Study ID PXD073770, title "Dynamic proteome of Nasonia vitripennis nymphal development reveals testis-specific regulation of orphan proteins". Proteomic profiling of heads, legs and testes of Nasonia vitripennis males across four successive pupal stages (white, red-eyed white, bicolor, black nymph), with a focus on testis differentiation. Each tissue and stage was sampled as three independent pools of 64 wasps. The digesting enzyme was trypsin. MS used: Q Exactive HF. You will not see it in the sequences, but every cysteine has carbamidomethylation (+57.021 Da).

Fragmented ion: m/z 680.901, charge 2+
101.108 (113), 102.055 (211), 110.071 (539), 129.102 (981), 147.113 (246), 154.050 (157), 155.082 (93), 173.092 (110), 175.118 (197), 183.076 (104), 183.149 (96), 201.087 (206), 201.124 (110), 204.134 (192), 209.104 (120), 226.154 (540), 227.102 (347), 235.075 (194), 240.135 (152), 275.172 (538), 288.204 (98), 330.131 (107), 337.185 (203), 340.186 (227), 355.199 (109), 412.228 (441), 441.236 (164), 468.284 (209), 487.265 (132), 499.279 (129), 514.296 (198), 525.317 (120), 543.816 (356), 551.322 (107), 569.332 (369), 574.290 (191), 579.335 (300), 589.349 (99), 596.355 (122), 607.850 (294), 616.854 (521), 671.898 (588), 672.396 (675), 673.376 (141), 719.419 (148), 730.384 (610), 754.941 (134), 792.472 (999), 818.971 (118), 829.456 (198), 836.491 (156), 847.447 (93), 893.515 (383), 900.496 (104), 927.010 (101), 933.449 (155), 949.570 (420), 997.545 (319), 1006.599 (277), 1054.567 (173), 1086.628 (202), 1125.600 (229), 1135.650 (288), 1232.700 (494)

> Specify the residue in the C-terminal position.
K (lysine).

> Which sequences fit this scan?
KPELTPVAIHAGK
Match probability: 0.99
Other contenders: none

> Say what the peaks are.
792.47 y8; 129.10 y1-H2O; 672.40 p-NH3^2; 671.90 p-H2O^2; 226.15 b2; 110.07 immonium H; 275.17 y3; 616.85 y12^2; 1232.70 y12; 412.23 y4; 949.57 b9; 893.52 y9; 569.33 b5; 543.82 b10^2; 227.10 internal-PE; 579.34 b11^2; 607.85 b12^2; 1135.65 y11; 1006.60 y10; 147.11 y1; 340.19 internal-PEL; 102.06 immonium E; 468.28 b4; 337.19 b3-H2O; 1086.63 b10; 204.13 y2; 441.24 internal-PELT; 836.49 b8; 596.36 y6; 525.32 y5; 209.10 internal-HA; 101.11 a1; 355.20 b3; 551.32 b5-H2O; 589.35 internal-PVAIHA
Likely co-fragmented peptide: SM(+15.99)AGPAVGVSPQSR [z=2] - 175.12 y1; 235.08 b2; 487.27 y4; 574.29 y5; 730.38 y7; 829.46 y8; 900.50 y9; 997.55 y10; 1054.57 y11; 1125.60 y12